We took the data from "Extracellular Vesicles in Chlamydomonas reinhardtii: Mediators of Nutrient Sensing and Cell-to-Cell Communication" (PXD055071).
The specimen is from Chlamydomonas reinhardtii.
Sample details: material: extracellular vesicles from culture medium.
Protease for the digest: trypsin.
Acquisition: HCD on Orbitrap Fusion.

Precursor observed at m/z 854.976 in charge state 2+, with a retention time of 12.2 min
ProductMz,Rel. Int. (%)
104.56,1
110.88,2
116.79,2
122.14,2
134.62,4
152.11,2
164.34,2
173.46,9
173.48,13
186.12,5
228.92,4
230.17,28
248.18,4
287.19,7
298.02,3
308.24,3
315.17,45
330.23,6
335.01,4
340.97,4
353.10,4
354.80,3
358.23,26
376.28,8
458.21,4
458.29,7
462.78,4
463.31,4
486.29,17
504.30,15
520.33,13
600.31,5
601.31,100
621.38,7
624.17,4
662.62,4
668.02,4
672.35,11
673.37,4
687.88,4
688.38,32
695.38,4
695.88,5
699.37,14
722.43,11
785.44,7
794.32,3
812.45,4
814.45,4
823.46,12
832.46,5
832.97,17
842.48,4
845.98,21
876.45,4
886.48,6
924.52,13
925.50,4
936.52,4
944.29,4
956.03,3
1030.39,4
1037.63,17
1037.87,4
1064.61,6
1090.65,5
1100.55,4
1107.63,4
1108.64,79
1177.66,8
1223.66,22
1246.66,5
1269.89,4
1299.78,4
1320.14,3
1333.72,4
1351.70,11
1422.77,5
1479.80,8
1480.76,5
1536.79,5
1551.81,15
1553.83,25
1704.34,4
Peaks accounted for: 601.31: b4, 1108.64: y9, 230.17: whole tag, 358.23: b2, 1223.66: y10, 845.98: precursor-H2O(2+), 486.29: b3, 520.33: y3, 924.52: y7, 823.46: y6, 672.35: b5, 722.43: y5, 376.28: y1, 458.29: a3, 785.44: b6, 621.38: y4, 287.19: b1, 886.48: b7, 330.23: a2, 1246.66: b11, 1422.77: y12, 1090.65: y9-H2O, 1333.72: y11-H2O, 463.31: y2
Possible identities:
1. (tmt)-GAQN(deam)ALTTTTGSK(tmt): 0.99
Modified residues: a TMT 6/10/11-plex tag on the N-terminus, deamidation on N4 and a TMT 6/10/11-plex tag on K13 | Calculated mass: 1707.9409 Da | Intensity explained: 51% | Backbone bonds with an ion: 12 of 12 | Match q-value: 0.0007 | Residues the ladder does not order: none